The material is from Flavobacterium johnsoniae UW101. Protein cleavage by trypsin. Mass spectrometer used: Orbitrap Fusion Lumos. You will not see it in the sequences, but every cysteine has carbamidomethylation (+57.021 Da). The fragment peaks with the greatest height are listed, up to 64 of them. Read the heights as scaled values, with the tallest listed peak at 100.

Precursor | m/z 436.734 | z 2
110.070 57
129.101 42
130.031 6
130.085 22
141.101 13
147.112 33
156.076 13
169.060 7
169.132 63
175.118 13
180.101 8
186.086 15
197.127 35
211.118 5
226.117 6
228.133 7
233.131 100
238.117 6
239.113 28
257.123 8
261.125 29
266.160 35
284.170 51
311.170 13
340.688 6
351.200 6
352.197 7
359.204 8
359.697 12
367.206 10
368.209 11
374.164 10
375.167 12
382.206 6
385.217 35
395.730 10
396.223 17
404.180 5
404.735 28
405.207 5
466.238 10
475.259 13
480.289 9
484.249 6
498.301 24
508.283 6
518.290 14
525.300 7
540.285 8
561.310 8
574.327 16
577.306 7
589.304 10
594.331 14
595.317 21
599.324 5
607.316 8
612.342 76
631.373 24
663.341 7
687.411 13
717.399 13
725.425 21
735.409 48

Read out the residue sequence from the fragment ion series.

The neutral mass calculated from the precursor m/z 436.734 and charge 2+ is 871.453 Da.

The y ladder begins at 19.018 (water plus a proton) and is read from the C-terminus:
y1 147.112: +128.094 = K
y2 284.170: +137.058 = H
y3 385.217: +101.047 = T
y4 498.301: +113.084 = L/I
y5 612.342: +114.041 = N
y6 725.425: +113.083 = L/I
From the last y ion to the intact peptide (MH+): 147.04 = M(+15.99)

b ladder from the N-terminus, baseline proton = 1.007:
b2 261.125: +260.118 = a gap (could be L/I + M(+15.99), or P + Y, in either order)
b3 375.167: +114.042 = N

The sequence assigned to this spectrum is M[Oxidation]LNLTHK, and its computed mass is 871.459 Da. The masses do not tell L from I, so that choice is not read from the ladders.

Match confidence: confident, 99%
Fragment assignments: immonium H = 110.070, y1-H2O = 129.101, y1-NH3 = 130.085, y1 = 147.112, b2-CH4SO = 197.127, int(TH-CO) = 211.118, int(LN) = 228.133, a2 = 233.131, int(TH) = 239.113, b2 = 261.125, y2-H2O = 266.160, y2 = 284.170, b3-CH4SO = 311.170, int(LTH) = 352.197, y3-H2O = 367.206, b3 = 375.167, y3 = 385.217, precursor-CH4SO++ = 404.735, int(NLTH) = 466.238, y4-H2O = 480.289, y4 = 498.301, b5-CH4SO = 525.300, y5-H2O = 594.331, y5-NH3 = 595.317, y5 = 612.342, y6 = 725.425